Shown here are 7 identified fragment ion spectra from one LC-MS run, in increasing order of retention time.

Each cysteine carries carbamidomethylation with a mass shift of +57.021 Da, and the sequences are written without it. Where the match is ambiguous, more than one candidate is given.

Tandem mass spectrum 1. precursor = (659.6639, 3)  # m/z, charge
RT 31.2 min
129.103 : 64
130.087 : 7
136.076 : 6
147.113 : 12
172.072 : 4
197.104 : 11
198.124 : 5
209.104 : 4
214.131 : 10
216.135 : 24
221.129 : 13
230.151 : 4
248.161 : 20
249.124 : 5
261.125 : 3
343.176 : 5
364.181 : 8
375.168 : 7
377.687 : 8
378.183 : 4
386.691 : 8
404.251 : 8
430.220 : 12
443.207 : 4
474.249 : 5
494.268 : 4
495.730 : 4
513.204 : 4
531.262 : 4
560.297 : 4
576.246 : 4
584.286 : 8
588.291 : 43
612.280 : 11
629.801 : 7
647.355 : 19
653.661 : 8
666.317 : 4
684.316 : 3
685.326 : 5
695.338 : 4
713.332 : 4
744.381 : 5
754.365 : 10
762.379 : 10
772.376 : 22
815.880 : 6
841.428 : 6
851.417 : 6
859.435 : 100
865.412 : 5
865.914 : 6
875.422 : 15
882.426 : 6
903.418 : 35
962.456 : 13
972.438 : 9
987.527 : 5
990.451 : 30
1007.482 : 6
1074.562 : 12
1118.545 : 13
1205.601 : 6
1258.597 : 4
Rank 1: GRPYNPSMSKPDGWGVTK - 0.99
Ions assigned:
129.103	y1-H2O
130.087	y1-NH3
136.076	immonium Y
147.113	y1
197.104	b2-NH3
198.124	internal-SK-H2O
214.131	b2
216.135	internal-SK
230.151	y2-H2O
248.161	y2
261.125	internal-PY
343.176	b6++
375.168	internal-PYN
377.687	b7-H2O++
386.691	b7++
404.251	y4
430.220	y8++
443.207	b8-H2O++
474.249	b4
494.268	y9++
495.730	b9++
531.262	internal-PSMSK
560.297	a5
588.291	b5
612.280	internal-PDGWGV
647.355	y6
653.661	parent-H2O+++
685.326	b13-H2O++
744.381	a7
754.365	b7-H2O
762.379	y7
772.376	b7
815.880	b15++
841.428	y8-H2O
859.435	y8
865.412	b16++
865.914	b16++ M+1
875.422	a8
882.426	y16++
903.418	b8
962.456	a9
972.438	b9-H2O
987.527	y9
990.451	b9
1074.562	y10
1118.545	b10
1205.601	y11

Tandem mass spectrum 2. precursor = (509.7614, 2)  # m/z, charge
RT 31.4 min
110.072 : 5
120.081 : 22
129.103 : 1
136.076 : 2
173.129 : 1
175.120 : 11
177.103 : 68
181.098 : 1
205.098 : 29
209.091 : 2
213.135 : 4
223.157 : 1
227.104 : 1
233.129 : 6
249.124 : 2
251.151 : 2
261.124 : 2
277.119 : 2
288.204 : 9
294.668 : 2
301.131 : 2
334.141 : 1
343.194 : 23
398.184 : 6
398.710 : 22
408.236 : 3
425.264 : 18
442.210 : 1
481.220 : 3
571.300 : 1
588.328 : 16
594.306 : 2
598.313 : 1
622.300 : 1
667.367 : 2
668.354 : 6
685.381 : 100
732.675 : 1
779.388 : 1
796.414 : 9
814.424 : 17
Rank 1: GFEPYHIR - 0.99
Ions assigned:
110.072	immonium H
120.081	immonium F
136.076	immonium Y
175.120	y1
177.103	a2
205.098	b2
223.157	internal-HI-CO
227.104	internal-EP
233.129	internal-PY-CO
249.124	internal-FE-CO
251.151	internal-HI
261.124	internal-PY
277.119	internal-FE
288.204	y2
294.668	y4++
301.131	internal-YH
334.141	b3
343.194	y5++
398.184	internal-PYH
398.710	y6-H2O++
408.236	y3-NH3
425.264	y3
571.300	y4-NH3
588.328	y4
668.354	y5-NH3
685.381	y5
796.414	y6-H2O
814.424	y6

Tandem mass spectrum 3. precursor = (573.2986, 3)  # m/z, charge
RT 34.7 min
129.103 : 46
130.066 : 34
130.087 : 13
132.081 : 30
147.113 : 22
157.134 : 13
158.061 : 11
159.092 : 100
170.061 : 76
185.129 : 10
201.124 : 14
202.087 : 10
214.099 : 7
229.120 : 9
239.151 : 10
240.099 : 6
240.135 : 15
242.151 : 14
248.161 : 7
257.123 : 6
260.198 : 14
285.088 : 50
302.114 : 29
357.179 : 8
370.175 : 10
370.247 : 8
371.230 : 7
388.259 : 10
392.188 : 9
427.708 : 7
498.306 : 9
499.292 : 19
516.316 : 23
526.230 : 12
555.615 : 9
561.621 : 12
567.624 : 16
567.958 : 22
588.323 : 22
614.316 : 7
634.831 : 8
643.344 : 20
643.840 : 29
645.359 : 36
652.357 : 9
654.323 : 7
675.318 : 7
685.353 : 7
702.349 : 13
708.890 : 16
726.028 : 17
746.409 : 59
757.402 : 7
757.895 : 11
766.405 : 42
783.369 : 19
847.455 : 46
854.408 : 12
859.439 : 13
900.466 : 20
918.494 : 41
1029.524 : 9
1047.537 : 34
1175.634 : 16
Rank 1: (ac)-LMQQKEATTEQQLK - 0.99
Ions assigned:
129.103	y1-H2O
130.087	y1-NH3
147.113	y1
242.151	internal-QL
257.123	internal-QQ
260.198	y2
370.247	y3-H2O
371.230	y3-NH3
388.259	y3
392.188	b6-NH3++
427.708	b7-NH3++
498.306	y4-H2O
499.292	y4-NH3
516.316	y4
567.624	parent-NH3+++
567.958	parent-NH3+++ M+1
588.323	y10++
643.344	y11-H2O++
643.840	y11-NH3++
645.359	y5
746.409	y6
783.369	b6-NH3
847.455	y7
854.408	b7-NH3
918.494	y8
1029.524	y9-H2O
1047.537	y9
1175.634	y10

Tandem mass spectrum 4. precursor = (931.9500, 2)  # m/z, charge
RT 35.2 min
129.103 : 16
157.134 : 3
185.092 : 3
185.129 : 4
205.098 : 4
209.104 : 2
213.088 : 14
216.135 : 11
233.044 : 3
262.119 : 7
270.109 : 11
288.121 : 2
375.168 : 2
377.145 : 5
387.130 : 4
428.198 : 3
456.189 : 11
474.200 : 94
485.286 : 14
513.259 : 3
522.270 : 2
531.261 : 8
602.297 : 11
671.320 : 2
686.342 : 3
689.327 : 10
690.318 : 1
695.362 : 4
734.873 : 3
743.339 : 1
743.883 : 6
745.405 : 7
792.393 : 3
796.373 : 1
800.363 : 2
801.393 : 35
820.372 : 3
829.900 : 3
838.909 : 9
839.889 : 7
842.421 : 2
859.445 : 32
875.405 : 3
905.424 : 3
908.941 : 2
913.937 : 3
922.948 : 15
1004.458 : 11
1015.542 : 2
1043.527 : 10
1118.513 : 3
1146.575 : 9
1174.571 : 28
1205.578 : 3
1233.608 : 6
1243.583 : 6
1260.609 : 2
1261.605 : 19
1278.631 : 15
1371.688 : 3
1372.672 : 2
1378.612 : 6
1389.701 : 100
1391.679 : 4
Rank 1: IASGRPYNPSMSKPDGW - 0.99
Ions assigned:
157.134	a2
185.092	internal-PS
185.129	b2
205.098	y1
213.088	internal-PD
216.135	internal-SK
262.119	y2
270.109	internal-PDG
375.168	internal-PYN
377.145	y3
456.189	y4-H2O
474.200	y4
485.286	b5
513.259	b10-H2O++
522.270	b10++
531.261	internal-PSMSK
602.297	y5
671.320	y6-H2O
686.342	b13-H2O++
689.327	y6
695.362	b13++
734.873	b14-H2O++
743.883	b14++
745.405	b7
792.393	b15-H2O++
796.373	y14++
801.393	b15++
820.372	y7
829.900	b16++
839.889	y15++
842.421	b8-NH3
859.445	b8
875.405	y16++
922.948	parent-H2O++
1004.458	y9
1015.542	a10
1043.527	b10
1146.575	a11
1174.571	b11
1233.608	a12
1243.583	b12-H2O
1261.605	b12
1371.688	b13-H2O
1372.672	b13-NH3
1378.612	y12
1389.701	b13

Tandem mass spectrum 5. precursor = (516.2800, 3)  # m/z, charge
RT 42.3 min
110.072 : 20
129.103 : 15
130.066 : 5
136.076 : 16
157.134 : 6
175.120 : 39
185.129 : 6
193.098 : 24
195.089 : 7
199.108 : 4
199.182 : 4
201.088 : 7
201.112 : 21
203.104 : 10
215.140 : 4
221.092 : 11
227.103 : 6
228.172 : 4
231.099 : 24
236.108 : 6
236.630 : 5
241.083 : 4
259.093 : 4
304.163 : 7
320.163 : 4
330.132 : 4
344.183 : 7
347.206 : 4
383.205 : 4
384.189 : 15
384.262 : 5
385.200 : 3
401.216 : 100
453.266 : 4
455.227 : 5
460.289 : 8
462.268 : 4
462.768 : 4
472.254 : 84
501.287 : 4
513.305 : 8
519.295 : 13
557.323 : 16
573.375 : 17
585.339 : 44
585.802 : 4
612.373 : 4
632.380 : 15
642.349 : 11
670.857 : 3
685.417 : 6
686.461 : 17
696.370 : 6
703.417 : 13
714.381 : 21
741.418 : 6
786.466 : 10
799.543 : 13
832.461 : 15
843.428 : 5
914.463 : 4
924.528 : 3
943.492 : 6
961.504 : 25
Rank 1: (ac)-HIRAIAEELAPER - 0.90
Ions assigned:
110.072	immonium H
157.134	internal-AI-CO
175.120	y1
185.129	internal-AI
199.108	internal-PE-CO
201.088	internal-AE
201.112	y3++
227.103	internal-PE
231.099	internal-EE-CO
236.630	y4++
241.083	internal-EE-H2O
259.093	internal-EE
304.163	y2
330.132	internal-AEE
383.205	y3-H2O
384.189	y3-NH3
401.216	y3
455.227	y4-NH3
472.254	y4
585.339	y5
696.370	y6-H2O
714.381	y6
843.428	y7
914.463	y8

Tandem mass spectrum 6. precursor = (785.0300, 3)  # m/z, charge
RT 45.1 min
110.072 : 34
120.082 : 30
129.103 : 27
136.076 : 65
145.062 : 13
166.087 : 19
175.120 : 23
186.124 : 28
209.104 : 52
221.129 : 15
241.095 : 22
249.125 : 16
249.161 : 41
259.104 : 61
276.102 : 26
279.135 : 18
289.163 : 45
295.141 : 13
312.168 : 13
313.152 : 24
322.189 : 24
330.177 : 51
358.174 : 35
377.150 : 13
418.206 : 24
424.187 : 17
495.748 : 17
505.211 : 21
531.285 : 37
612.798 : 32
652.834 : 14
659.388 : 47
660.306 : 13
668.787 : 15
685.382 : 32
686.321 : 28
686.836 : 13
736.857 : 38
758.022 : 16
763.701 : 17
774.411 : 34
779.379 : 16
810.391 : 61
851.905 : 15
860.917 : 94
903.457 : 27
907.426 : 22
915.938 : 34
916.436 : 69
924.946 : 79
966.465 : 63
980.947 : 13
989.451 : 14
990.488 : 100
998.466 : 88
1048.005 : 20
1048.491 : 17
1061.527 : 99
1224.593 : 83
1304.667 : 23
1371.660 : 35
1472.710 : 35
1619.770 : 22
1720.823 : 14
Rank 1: GSNVM(ox)QTFTFYASEDKLENR - 0.90
Ions assigned:
120.082	immonium F
136.076	immonium Y
145.062	b2
175.120	y1
221.129	internal-TF-CO
241.095	b3-H2O
249.125	internal-TF
259.104	b3
276.102	internal-M(ox)Q
289.163	y2
330.177	a4
358.174	b4
377.150	internal-M(ox)QT
418.206	y3
495.748	y8++
505.211	b5
612.798	y10++
659.388	y5
736.857	y12++
763.701	parent-CH4SO+++
774.411	y6
810.391	y13++
851.905	y14-H2O++
860.917	y14++
903.457	y7
915.938	y15-H2O++
916.436	y15-NH3++
924.946	y15++
966.465	y16-CH4SO++
989.451	y16-H2O++
990.488	y8
998.466	y16++
1048.005	y17++
1061.527	y9
1224.593	y10
1371.660	y11
1472.710	y12
1619.770	y13
1720.823	y14

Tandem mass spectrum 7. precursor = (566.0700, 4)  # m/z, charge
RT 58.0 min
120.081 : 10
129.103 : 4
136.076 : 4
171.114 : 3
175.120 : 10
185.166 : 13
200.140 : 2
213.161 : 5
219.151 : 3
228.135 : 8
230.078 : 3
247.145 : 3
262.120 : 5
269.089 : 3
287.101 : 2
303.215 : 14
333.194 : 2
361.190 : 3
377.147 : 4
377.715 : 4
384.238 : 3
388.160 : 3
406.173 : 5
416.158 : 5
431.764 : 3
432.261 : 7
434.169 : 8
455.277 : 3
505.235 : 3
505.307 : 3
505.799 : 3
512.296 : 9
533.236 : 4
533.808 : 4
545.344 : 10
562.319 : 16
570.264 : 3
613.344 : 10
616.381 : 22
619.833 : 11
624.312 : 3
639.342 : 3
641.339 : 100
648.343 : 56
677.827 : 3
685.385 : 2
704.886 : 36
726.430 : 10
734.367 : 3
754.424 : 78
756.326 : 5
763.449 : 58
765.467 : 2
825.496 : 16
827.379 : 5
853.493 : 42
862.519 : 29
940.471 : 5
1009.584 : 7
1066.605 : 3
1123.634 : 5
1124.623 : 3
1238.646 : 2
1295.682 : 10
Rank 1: RLNAGEIVIGDGGFVFALEKR - 0.99
Ions assigned:
120.081	immonium F
171.114	internal-IG
175.120	y1
185.166	internal-IV-CO
200.140	internal-LN-CO
213.161	internal-IV
219.151	internal-FV-CO
228.135	internal-LN
230.078	internal-GDG
247.145	internal-FV
262.120	internal-GGF
287.101	internal-GDGG
303.215	y2
361.190	internal-GGFV
377.147	internal-DGGF
377.715	b7++
384.238	b3
431.764	y7++
432.261	y3
455.277	b4
512.296	b5
533.808	y9++
545.344	y4
562.319	y10++
613.344	a6
616.381	y5
619.833	y11++
624.312	b6-NH3
639.342	y12-H2O++
641.339	b6
648.343	y12++
704.886	y13++
726.430	a7
754.424	b7
763.449	y6
825.496	a8
853.493	b8
862.519	y7
1009.584	y8
1066.605	y9
1123.634	y10
1295.682	y12

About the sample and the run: The sample originates from Homo sapiens. The fragments were produced by HCD.